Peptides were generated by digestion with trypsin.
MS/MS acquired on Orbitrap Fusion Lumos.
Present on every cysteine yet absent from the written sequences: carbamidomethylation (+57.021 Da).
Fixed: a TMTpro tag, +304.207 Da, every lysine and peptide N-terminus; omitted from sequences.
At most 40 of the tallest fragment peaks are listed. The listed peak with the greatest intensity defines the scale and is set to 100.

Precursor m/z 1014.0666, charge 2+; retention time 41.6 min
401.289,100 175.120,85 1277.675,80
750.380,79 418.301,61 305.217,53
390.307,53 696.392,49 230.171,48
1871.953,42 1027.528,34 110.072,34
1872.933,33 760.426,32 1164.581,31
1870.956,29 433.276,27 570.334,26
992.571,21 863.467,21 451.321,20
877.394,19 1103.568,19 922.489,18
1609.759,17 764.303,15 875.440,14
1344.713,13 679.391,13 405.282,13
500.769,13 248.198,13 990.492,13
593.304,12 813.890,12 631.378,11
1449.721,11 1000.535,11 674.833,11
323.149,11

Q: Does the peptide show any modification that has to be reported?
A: The answer is no.

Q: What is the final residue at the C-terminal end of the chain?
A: That is arginine (R).

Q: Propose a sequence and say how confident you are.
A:
1. QHLQLVEDETELLR 99%

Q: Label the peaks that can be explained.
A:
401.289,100[y3] 175.120,85[y1] 1277.675,80[?]
750.380,79[?] 418.301,61[?] 305.217,53[tag ion]
390.307,53[?] 696.392,49[?] 230.171,48[?]
1871.953,42[?] 1027.528,34[?] 110.072,34[immonium H]
1872.933,33[?] 760.426,32[y6] 1164.581,31[?]
1870.956,29[?] 433.276,27[b1] 570.334,26[b2]
992.571,21[?] 863.467,21[?] 451.321,20[?]
877.394,19[?] 1103.568,19[y9] 922.489,18[?]
1609.759,17[?] 764.303,15[?] 875.440,14[y7]
1344.713,13[y11] 679.391,13[?] 405.282,13[a1]
500.769,13[?] 248.198,13[?] 990.492,13[?]
593.304,12[?] 813.890,12[?] 631.378,11[y5]
1449.721,11[?] 1000.535,11[?] 674.833,11[?]
323.149,11[?]
Looks chimeric with: ICGDIHGQYYDLLR (2+, m/z 1014.02): 750.380 (b4); 863.467 (b5); 1027.528 (y8); 1164.581 (y9); 1277.675 (y10); 1449.721 (y12); 1609.759 (y13)